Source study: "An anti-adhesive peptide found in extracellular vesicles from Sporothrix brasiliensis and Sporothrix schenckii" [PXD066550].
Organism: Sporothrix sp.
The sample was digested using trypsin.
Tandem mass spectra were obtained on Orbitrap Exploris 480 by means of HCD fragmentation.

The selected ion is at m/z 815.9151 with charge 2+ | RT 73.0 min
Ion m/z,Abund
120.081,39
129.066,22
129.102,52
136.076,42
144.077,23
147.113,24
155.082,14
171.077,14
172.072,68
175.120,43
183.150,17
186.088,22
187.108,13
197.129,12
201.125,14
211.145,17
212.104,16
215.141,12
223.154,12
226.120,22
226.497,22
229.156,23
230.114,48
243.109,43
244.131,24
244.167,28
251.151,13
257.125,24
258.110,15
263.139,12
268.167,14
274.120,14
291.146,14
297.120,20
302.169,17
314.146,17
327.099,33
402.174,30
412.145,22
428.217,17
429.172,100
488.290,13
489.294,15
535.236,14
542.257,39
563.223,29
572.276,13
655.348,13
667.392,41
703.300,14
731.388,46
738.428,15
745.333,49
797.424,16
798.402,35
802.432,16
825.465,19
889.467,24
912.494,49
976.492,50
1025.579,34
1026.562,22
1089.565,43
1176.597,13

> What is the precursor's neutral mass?
1629.816 Da, the result of (m/z minus 1.00728) times 2.

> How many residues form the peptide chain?
Peptide length = 15 residues.

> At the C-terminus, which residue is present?
Arginine, written R.

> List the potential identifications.
(carb)-QAADILSSAPAM(ox)QIR
Estimated confidence: 90%
Competing matches: nothing close

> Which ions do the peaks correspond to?
a_1 144.077
b_1 172.072
y_1 175.120
b_2 243.109
internal-AAD 258.110
b_3-NH3 297.120
b_3 314.146
b_4-NH3 412.145
b_4 429.172
b_5 542.257
b_6 655.348
y_6-CH4SO 667.392
y_6 731.388
y_7-CH4SO 738.428
y_7 802.432
y_8 889.467
y_9-CH4SO 912.494
y_9 976.492
y_10-CH4SO 1025.579
y_10 1089.565

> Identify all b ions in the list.
b1, b2, b3, b4, b5 and b6.

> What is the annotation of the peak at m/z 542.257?
At m/z 542.257: b_5, corresponding to the first 5 residues (QAADI), charge 1+.